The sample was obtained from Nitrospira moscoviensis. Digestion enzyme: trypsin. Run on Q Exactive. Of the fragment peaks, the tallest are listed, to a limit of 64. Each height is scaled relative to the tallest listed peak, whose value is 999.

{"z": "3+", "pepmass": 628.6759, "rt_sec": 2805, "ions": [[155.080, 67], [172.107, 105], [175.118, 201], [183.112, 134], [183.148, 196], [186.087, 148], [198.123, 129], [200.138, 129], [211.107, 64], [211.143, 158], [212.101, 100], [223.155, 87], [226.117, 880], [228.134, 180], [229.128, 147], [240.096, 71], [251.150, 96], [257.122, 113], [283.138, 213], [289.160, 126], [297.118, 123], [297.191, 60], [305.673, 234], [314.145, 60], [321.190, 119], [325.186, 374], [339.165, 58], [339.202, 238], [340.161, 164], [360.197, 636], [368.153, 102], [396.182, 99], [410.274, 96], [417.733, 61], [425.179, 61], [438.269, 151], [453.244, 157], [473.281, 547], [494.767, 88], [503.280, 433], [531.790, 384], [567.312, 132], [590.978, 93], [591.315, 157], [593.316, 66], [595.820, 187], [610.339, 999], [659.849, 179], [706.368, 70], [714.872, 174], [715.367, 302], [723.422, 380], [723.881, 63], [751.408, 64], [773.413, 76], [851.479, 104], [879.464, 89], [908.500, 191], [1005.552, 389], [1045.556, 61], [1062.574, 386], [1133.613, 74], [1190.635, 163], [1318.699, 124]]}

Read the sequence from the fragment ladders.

The neutral mass of the precursor (m/z 628.6759, 3+) is 1883.006 Da.

The y ions, taken from the C-terminus, build up from water plus a proton (19.018):
y1 175.118: +156.100 = R
y2 289.160: +114.042 = N
y3 360.197: +71.037 = A
y4 473.281: +113.084 = L/I
y5 610.339: +137.058 = H
y6 723.422: +113.083 = L/I
y7 851.479: +128.057 = Q
y8 908.500: +57.021 = G
y9 1005.552: +97.052 = P
y10 1062.574: +57.022 = G
y11 1133.613: +71.039 = A
y12 1190.635: +57.022 = G
y? 1318.699: +128.064 = maybe Q, or A + G; order not shown
Remaining mass between the last y ion and MH+: 565.31 = an unresolved gap

The b series is read from the N-terminus and starts from a proton (1.007):
b2 211.143: +210.136 = maybe L/I + P; order not shown
b3 339.202: +128.059 = Q
b4 438.269: +99.067 = V
b? 751.408: +313.139 = an unresolved gap
b? 879.464: +128.056 = maybe Q, or A + G; order not shown

Across the two ladders, b 438.269 to the complement of y 1318.699: 128.05 = Q

Sequence with mass gaps: [gap 210.136]QVQ[gap 128.064]GAGPGQLHLANR. Each L may be isoleucine.

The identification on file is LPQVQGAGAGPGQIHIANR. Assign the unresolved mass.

The gap of 210.136 is LP, calculated 210.137.
The gap of 128.064 is GA, calculated 128.059.
Total: 1883.013 Da calculated, 1883.006 Da from the precursor.

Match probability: 0.99
Peak annotations: internal GP = 155.080; y1 = 175.118; a2 = 183.148; internal QG = 186.087; internal PQ-CO = 198.123; internal QV-CO = 200.138; b2 = 211.143; internal GPG = 212.101; internal IH-CO = 223.155; internal PQ = 226.117; internal QV = 228.134; internal IH = 251.150; internal QGA = 257.122; internal PGQ = 283.138; y2 = 289.160; y5²⁺ = 305.673; internal QGAG = 314.145; b3-H2O = 321.190; internal PQV = 325.186; b3 = 339.202; internal GPGQ = 340.161; y3 = 360.197; a4 = 410.274; y7-NH3²⁺ = 417.733; b4 = 438.269; internal PQVQ = 453.244; y4 = 473.281; y9-NH3²⁺ = 494.767; y9²⁺ = 503.280; y10²⁺ = 531.790; y11²⁺ = 567.312; y18³⁺ = 590.978; y18³⁺ 13C = 591.315; y5-NH3 = 593.316; y12²⁺ = 595.820; y5 = 610.339; y14²⁺ = 659.849; b15²⁺ = 706.368; y15-NH3²⁺ = 715.367; y6 = 723.422; y15²⁺ = 723.881; b8 = 751.408; y16²⁺ = 773.413; y7 = 851.479; b10 = 879.464; y8 = 908.500; y9 = 1005.552; y10-NH3 = 1045.556; y10 = 1062.574; y11 = 1133.613; y12 = 1190.635; y14 = 1318.699